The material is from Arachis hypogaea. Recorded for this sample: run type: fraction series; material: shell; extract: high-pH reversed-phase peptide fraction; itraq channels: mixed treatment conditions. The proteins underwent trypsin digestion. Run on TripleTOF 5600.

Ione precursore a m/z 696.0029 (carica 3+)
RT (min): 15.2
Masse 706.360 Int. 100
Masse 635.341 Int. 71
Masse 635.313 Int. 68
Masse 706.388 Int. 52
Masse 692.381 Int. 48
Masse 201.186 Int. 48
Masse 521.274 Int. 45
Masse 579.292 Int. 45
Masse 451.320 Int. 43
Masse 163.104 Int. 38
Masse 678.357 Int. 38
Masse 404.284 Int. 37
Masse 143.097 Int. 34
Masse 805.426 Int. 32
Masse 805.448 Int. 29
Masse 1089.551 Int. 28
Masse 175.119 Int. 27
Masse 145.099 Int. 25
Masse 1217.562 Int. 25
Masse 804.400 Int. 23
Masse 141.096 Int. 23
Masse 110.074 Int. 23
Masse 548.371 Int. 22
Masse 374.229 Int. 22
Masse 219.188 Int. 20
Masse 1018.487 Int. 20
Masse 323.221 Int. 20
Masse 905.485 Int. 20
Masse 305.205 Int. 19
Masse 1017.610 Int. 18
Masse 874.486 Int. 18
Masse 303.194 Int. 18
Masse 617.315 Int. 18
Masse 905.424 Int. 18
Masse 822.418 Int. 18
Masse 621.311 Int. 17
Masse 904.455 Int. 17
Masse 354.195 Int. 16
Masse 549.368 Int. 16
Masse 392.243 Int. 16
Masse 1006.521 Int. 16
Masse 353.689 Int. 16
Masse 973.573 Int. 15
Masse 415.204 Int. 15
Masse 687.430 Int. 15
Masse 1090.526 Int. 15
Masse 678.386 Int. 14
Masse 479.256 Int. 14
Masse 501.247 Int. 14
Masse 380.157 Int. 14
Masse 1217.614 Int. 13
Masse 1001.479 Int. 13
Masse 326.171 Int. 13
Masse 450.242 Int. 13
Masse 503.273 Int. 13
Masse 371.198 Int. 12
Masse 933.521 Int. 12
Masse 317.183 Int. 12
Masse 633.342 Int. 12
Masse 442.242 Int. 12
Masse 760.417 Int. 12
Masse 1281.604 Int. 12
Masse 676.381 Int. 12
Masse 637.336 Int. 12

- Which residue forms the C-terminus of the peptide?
  It is arginine (R).

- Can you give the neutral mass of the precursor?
  The neutral mass is 2084.987 Da, from (m/z − 1.00728) × 3.

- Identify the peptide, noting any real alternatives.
  [+304.2054]-SENAVQANM[+15.9949]ELEFQR
Probability: 99%

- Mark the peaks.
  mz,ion
706.36,b4+
635.34,b3+
692.38,y5+
579.29,y4+
805.43,b5+
175.12,y1+
804.40,y6-NH3+
617.32,b3-H2O+
904.46,y7-CH4SO+
392.24,b1+
450.24,y3+
503.27,b2-H2O+
1281.60,y10+

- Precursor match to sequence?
  Compared with the calculated m/z (696.0107), the error amounts to -11.3 ppm.

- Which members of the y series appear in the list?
  y1, y3, y4, y5 and y10.

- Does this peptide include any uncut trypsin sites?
  Missed cleavages: none.

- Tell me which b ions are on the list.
  b1, b3, b4 and b5.